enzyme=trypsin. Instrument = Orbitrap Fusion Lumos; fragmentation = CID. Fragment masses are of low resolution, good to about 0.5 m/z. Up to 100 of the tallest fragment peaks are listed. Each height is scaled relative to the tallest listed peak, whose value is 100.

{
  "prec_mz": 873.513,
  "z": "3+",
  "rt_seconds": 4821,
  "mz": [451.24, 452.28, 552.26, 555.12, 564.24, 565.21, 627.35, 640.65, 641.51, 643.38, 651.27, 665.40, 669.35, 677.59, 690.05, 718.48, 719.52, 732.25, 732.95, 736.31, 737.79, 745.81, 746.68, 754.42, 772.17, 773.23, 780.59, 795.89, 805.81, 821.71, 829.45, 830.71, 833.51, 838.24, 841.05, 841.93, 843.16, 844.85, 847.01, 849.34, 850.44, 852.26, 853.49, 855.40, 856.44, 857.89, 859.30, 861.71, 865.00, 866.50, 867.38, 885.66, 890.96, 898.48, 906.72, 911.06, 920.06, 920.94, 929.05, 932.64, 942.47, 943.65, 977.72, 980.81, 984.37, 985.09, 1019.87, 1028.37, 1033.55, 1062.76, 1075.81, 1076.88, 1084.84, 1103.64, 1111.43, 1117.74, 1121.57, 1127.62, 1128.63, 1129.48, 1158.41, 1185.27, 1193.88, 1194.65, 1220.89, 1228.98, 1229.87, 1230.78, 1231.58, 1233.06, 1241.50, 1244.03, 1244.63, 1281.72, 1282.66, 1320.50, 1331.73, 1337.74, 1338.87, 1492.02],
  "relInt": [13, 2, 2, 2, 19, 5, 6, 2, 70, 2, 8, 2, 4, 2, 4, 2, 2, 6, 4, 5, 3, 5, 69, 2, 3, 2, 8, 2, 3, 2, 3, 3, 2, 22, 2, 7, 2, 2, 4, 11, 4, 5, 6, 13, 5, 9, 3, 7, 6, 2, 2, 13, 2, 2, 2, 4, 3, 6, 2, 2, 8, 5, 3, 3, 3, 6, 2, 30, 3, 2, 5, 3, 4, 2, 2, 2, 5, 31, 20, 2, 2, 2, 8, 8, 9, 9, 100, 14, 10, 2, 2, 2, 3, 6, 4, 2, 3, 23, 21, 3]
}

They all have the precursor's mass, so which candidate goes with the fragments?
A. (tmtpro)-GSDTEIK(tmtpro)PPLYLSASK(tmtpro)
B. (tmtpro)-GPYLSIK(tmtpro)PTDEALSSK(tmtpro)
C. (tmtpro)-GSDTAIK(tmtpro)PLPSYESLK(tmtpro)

C ((tmtpro)-GSDTAIK(tmtpro)PLPSYESLK(tmtpro)).

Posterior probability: 0.99
Labelled peaks: 451.24 [y1] | 452.28 [y1 iso1] | 564.24 [b3 or y2] | 641.51 [b7++] | 651.27 [y3] | 665.40 [b4] | 669.35 [y9++] | 690.05 [b8++] | 736.31 [b5] | 746.68 [b9++] | 838.24 [b11++] | 849.34 [b6] | 850.44 [b6 iso1] | 885.66 [y10++] | 920.06 [b12++] | 977.72 [y12++] | 1028.37 [y13++ or b14++] | 1127.62 [y7] | 1128.63 [y7 iso1] | 1281.72 [b7] | 1282.66 [b7 iso1] | 1337.74 [y9] | 1338.87 [y9 iso1] | 1492.02 [b9]